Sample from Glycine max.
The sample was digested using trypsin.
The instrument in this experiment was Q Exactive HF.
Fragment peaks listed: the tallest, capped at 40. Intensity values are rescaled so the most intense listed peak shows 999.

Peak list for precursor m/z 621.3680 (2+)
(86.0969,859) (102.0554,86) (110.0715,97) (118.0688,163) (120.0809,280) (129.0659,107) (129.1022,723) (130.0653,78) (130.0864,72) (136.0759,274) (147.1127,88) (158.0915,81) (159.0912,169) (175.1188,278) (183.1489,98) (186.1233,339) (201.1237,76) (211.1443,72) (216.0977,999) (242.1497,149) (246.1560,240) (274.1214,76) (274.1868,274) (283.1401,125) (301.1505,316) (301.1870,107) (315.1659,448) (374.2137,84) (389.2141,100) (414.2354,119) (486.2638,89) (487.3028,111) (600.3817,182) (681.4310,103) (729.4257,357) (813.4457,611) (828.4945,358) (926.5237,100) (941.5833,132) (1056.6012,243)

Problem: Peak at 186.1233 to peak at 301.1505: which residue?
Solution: The separation is 115.0272, consistent with aspartate (D) at residue mass 115.0269.

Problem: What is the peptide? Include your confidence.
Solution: {"GKDIVELIAAGR": "90%"}

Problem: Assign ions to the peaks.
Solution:
| m/z | ion |
|---|---|
| 86.10 | Imm-L/I |
| 102.06 | Imm-E |
| 158.09 | y1-NH3 |
| 175.12 | y1 |
| 186.12 | b2 |
| 283.14 | b3-H2O |
| 301.15 | b3 |
| 374.21 | y4 |
| 414.24 | b4 |
| 487.30 | y5 |
| 600.38 | y6 |
| 729.43 | y7 |
| 828.49 | y8 |
| 941.58 | y9 |
| 1056.60 | y10 |

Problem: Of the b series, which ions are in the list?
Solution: b2, b3 and b4.